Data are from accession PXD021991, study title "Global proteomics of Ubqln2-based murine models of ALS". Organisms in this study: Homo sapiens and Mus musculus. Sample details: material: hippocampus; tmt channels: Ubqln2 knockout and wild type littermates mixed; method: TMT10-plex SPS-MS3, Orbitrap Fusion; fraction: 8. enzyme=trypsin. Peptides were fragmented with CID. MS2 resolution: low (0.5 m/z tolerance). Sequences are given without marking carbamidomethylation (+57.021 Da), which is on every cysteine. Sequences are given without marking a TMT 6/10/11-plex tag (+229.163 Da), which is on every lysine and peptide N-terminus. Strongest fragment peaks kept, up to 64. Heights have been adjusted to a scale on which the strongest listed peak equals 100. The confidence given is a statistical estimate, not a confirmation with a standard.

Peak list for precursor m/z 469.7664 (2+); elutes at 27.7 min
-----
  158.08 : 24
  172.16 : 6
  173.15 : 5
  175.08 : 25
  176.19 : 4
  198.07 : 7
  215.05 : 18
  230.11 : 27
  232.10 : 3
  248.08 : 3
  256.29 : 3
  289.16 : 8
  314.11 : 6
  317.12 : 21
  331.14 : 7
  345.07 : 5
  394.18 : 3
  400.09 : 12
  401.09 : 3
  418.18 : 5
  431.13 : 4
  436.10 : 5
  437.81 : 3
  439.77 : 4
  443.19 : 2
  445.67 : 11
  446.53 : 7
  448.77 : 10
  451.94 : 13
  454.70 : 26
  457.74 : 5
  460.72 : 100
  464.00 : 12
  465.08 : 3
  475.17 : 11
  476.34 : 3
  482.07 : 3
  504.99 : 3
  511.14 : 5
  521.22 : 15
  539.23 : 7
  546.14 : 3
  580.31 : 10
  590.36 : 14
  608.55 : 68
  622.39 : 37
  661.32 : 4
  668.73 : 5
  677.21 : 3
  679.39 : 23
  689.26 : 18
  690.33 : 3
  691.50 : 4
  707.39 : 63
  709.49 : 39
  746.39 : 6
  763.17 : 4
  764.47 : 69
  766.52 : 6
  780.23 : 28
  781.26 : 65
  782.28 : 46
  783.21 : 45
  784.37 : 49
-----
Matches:
- SFGSVGR, high
Modified residues: only the fixed ones; Formula: C38[13C]4H68N11[15N]O12; Calculated monoisotopic mass: 937.5184 Da; Precursor error: -0.2 ppm; Bond coverage: 6 of 6; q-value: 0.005; Observed mass: 937.518 Da; Residues the ladder does not order: none
Peak identities: 158.08 -> y1-NH3; 175.08 -> y1; 215.05 -> y2-NH3; 232.10 -> y2; 289.16 -> a1; 314.11 -> y3-NH3; 317.12 -> b1; 331.14 -> y3; 418.18 -> y4; 460.72 -> p-H2O²⁺; 475.17 -> y5; 476.34 -> y5 iso1; 521.22 -> b3; 580.31 -> a4; 590.36 -> b4-H2O; 608.55 -> b4; 622.39 -> y6; 679.39 -> a5; 689.26 -> b5-H2O; 690.33 -> b5-H2O iso1; 707.39 -> b5; 746.39 -> b6-H2O; 764.47 -> b6